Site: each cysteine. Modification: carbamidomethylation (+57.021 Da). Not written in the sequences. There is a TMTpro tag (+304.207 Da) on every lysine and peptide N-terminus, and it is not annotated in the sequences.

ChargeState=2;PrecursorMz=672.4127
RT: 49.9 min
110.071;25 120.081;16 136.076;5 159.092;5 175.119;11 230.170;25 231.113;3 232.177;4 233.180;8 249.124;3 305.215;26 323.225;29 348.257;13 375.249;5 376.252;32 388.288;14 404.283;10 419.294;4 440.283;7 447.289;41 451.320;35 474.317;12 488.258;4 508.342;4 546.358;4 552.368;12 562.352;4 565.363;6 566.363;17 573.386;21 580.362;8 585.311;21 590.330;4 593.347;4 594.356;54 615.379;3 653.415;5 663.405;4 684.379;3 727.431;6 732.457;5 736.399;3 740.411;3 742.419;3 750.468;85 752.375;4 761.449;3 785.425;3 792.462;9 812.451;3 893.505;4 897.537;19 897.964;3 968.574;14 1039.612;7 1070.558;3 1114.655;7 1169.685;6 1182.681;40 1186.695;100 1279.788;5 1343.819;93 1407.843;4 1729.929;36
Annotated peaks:
y1 +K 451.320
y2 +T 552.368
y3 +T 653.415
y4 +P 750.468
y5 +F 897.537
y6 +A 968.574
b1 +A 376.252
b2 +A 447.289
b3 +F 594.356
b5 +PT 792.462
b6 +T 893.505
y4-18 732.457
a1 348.257
a2 419.294
a3 566.363
parent-18^2 663.405
parent 1343.819
imm. F 120.081
cleaved tag 305.215
Leading candidate: AAFPTTK, 0.99
Modifications: only the fixed ones; Chemical formula: C50[13C]14H104N10[15N]4O16; Theoretical neutral mass: 1342.8106 Da; Cleavages seen: 6 of 6; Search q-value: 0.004; Precursor neutral mass: 1342.811 Da; Peptide ends: one end was not made by the enzyme; Stretches of unproven order: none

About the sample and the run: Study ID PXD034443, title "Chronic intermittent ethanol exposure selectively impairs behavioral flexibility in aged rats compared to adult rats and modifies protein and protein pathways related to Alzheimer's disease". Taxonomy: Rattus norvegicus. Experimental condition: material: hippocampus; time: young adult (8 weeks old at start); tmt mix: ethanol gavage and water gavage rats; fraction: 13. Digestion protease: trypsin. Which instrument? Q Exactive HF.